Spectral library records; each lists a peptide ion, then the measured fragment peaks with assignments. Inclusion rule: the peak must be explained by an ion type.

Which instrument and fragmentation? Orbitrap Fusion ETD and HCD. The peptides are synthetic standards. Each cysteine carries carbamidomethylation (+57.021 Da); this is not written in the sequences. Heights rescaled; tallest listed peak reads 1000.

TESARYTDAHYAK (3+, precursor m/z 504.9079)
• 102.055	72 = imm E
• 110.071	126 = imm H
• 129.103	138 = y1-18
• 130.087	64 = y1-17
• 136.076	84 = imm Y
• 147.113	92 = y1
• 159.077	40 = internal SA
• 187.071	35 = internal DA
• 203.103	514 = a2
• 209.103	49 = internal AH
• 213.087	43 = b2-18
• 218.150	83 = y2
• 231.098	204 = b2
• 259.641	44 = y4^2+
• 264.132	20 = b5-18^2+
• 273.139	194 = b5^2+
• 295.158	78 = y5^2+
• 372.167	20 = internal AHY
• 381.213	114 = y3
• 498.902	92 = p-18^3+
• 499.233	144 = p-17^3+
• 518.273	21 = y4
• 545.268	257 = b5
• 566.756	32 = b10^2+
• 589.312	75 = y5
• 590.307	38 = y5 13C
• 632.810	91 = y11-18^2+
• 633.302	103 = y11-17^2+
• 633.795	61 = y11-17^2+ 13C
• 641.812	1000 = y11^2+
• 697.325	64 = y12-18^2+
• 697.828	73 = y12-17^2+
• 706.334	288 = y12^2+
• 924.398	55 = b8
• 925.413	44 = b8 13C
• 995.444	38 = b9
Certainty: very high, 99%

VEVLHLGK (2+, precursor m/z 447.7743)
• 102.055	69 = imm E
• 110.071	97 = imm H
• 129.102	63 = y1-18
• 130.086	27 = y1-17
• 147.113	58 = y1
• 186.124	22 = y2-18
• 201.123	1000 = a2
• 204.134	120 = y2
• 223.155	47 = internal LH-28
• 227.643	16 = y4^2+
• 229.118	898 = b2
• 251.150	200 = internal LH
• 284.186	16 = y5^2+
• 317.218	225 = y3
• 328.187	108 = b3
• 333.719	76 = y6^2+
• 350.219	343 = internal VLH
• 364.235	76 = internal LHL
• 389.235	187 = y7-18^2+
• 398.240	57 = y7^2+
• 421.257	25 = internal LHLG
• 436.263	45 = y4-18
• 441.271	15 = b4
• 454.277	405 = y4
• 463.303	166 = internal VLHL
• 479.262	114 = internal EVLH
• 550.341	26 = a5
• 567.362	398 = y5
• 578.330	46 = b5
• 666.430	1000 = y6
• 691.415	23 = b6
• 748.435	14 = b7
• 777.460	135 = y7-18
• 795.473	581 = y7
Certainty: very high, 99%

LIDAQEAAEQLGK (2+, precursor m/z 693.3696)
• 101.071	72 = imm Q
• 129.102	253 = y1-18
• 130.086	68 = y1-17
• 147.113	158 = y1
• 159.076	25 = internal DA-28
• 186.124	54 = y2-18
• 187.071	54 = internal DA
• 199.181	1000 = a2
• 200.104	26 = internal AQ
• 201.123	46 = internal ID-28
• 204.134	263 = y2
• 227.175	322 = b2
• 229.120	41 = internal ID
• 242.150	48 = internal QL
• 258.109	54 = internal QE
• 300.156	67 = internal IDA
• 311.139	179 = internal AQE-18
• 315.129	84 = internal DAQ
• 317.218	132 = y3
• 329.146	68 = internal AQE
• 342.203	321 = b3
• 385.246	22 = a4
• 413.237	86 = b4
• 428.207	26 = internal IDAQ
• 444.175	62 = internal DAQE
• 445.277	117 = y4
• 478.247	27 = y9-18^2+
• 541.302	28 = b5
• 574.322	117 = y5
• 670.344	22 = b6
• 684.359	79 = p-18^2+
• 684.852	149 = p-17^2+
• 716.396	296 = y7
• 827.434	27 = y8-18
• 845.437	375 = y8
• 955.484	27 = y9-18
• 956.460	166 = y9-17
• 973.499	194 = y9
• 1044.531	208 = y10
• 1141.557	23 = y11-18
• 1159.559	627 = y11
Certainty: very high, 99%